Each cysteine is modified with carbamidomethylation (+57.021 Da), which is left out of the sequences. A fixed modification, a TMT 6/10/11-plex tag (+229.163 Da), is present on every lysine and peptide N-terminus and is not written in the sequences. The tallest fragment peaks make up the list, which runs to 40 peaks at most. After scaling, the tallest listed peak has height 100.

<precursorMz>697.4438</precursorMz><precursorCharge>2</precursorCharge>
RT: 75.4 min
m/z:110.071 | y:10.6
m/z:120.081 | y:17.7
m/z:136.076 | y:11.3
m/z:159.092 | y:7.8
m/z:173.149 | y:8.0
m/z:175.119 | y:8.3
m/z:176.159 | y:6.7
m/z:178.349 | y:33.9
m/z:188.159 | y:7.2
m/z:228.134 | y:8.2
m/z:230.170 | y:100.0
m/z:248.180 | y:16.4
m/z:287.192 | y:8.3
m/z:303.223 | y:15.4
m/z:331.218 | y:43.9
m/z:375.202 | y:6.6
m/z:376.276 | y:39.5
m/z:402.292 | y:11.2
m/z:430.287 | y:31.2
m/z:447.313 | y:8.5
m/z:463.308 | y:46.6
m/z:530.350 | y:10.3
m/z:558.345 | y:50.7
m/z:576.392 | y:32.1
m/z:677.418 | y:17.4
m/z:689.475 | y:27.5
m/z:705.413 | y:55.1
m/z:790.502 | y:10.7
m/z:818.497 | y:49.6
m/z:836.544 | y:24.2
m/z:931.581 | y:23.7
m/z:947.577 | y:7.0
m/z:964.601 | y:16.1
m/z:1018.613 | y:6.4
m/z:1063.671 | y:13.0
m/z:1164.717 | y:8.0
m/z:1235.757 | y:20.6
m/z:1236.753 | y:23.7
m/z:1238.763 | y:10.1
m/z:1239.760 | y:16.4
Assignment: TVQFLISK
Confidence in the match: 99%
Modified residues: only the fixed ones; Formula: C60[13C]8H114N12[15N]2O16; Calculated monoisotopic mass: 1392.8746 Da; Bond coverage: 7 of 7; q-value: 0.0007; Cleavage: one end was not made by the enzyme; Stretches of unproven order: none
Explained peaks:
120.081 immonium F
228.134 internal-VQ
230.170 tag ion
303.223 a1
331.218 b1
375.202 internal-VQF
376.276 y1
402.292 a2
430.287 b2
463.308 y2
530.350 a3
558.345 b3
576.392 y3
677.418 a4
689.475 y4
705.413 b4
790.502 a5
818.497 b5
836.544 y5
931.581 b6
947.577 y6-NH3
964.601 y6
1018.613 b7
1063.671 y7

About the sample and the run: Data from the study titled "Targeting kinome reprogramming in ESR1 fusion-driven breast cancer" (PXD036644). Species in the dataset: Homo sapiens and Mus musculus. The protein sample was treated with trypsin for digestion. Fragmentation by HCD; spectra measured on LTQ Orbitrap.